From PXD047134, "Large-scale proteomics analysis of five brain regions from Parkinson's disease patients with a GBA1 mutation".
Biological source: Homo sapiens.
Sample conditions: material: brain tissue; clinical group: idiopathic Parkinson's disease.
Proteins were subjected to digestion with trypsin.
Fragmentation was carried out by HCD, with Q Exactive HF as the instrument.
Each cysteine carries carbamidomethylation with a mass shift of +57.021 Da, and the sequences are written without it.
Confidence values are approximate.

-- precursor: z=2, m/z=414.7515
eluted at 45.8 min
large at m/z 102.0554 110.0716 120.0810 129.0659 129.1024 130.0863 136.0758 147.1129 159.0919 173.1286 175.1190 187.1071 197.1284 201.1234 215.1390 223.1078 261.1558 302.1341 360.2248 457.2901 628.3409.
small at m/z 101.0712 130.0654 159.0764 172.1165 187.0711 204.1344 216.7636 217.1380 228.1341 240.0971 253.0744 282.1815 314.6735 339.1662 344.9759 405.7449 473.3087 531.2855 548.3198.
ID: QNILVGGK - very high
Modifications: none | Bond coverage: 5 of 7 | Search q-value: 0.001 | Protein match: Junctophilin-3 (JPH3, Q8WXH2) | Location: 340-347 | Species: Homo sapiens | Observed mass: 827.488 Da | Order taken from the database: Q1-I3
Marked peaks:
101.0712 → a1
129.1024 → y1-H2O
130.0863 → y1-NH3
147.1129 → y1
187.1071 → y2-NH3
204.1344 → y2
261.1558 → y3
339.1662 → b3-NH3
360.2248 → y4
405.7449 → p-H2O++
473.3087 → y5